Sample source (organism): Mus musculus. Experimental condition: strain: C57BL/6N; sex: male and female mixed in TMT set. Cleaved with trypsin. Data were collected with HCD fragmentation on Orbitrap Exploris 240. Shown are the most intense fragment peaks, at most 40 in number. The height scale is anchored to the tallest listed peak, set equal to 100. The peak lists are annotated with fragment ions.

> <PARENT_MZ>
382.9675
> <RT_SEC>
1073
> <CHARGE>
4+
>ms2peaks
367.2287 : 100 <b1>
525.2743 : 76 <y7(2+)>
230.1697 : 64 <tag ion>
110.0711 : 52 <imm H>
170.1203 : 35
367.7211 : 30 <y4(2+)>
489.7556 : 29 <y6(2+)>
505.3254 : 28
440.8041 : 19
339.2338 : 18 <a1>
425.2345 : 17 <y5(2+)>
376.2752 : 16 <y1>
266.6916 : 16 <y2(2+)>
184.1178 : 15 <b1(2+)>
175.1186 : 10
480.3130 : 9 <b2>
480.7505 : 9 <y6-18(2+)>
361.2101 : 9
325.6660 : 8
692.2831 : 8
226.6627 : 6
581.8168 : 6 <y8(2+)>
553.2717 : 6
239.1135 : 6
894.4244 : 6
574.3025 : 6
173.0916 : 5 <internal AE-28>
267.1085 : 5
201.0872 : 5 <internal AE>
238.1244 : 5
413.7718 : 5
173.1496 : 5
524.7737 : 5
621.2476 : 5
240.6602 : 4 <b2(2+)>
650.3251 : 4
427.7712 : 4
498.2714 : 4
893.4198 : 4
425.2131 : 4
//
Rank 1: (tmt)-HIAEDSDRK(tmt)
Conf.: very high, 99%
Calculated monoisotopic mass: 1527.8411 Da
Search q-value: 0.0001
Measured neutral mass: 1527.841 Da
Order taken from the database: S6-D7